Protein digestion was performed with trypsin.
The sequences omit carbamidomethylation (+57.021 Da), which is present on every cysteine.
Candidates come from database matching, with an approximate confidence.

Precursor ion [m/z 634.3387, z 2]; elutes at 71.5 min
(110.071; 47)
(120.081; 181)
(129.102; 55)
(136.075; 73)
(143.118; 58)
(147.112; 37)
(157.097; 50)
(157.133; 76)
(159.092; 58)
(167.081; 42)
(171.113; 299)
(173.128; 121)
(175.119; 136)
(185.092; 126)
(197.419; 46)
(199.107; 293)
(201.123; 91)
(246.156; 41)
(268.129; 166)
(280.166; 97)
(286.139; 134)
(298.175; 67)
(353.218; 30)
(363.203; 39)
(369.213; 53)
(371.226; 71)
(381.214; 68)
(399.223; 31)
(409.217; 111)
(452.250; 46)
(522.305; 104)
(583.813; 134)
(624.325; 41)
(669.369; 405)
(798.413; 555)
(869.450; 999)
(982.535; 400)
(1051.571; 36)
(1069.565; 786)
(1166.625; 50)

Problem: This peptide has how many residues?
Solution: It has 11 residues.

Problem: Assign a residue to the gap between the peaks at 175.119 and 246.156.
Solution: With a residue mass of 71.037, alanine (A) matches the gap of 71.037.

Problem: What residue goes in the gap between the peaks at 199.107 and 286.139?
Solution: Gap: 87.032 | Match: serine (S) | Residue mass: 87.032

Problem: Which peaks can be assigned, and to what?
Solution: 175.12 -> y1 +R, 246.16 -> y2 +A, 409.22 -> y3 +Y, 522.31 -> y4 +L, 669.37 -> y5 +F, 798.41 -> y6 +E, 869.45 -> y7 +A, 982.54 -> y8 +L, 1069.57 -> y9 +S, 1166.63 -> y10 +P, 583.81 -> y10²⁺, 199.11 -> b2 +TP, 286.14 -> b3 +S, 399.22 -> b4 +L, 268.13 -> b3-H2O, 381.21 -> b4-H2O, 452.25 -> b5-H2O, 171.11 -> a2, 371.23 -> a4, 157.10 -> internal PS-CO, 167.08 -> internal PS-H2O, 173.13 -> internal SL-CO, 185.09 -> internal PS, 201.12 -> internal SL, 280.17 -> internal PSL-H2O, 298.18 -> internal PSL, 369.21 -> internal PSLA, 120.08 -> F immonium, 136.08 -> Y immonium

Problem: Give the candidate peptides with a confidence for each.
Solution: TPSLAEFLYAR - almost certain

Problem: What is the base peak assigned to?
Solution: m/z 869.450 is due to y7, that is, the last 7 residues (AEFLYAR), charge 1+.

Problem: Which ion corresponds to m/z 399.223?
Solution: Ion b4 is the peak at m/z 399.223: the first 4 residues (TPSL), charge 1+.

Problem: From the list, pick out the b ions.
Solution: b2, b3 and b4.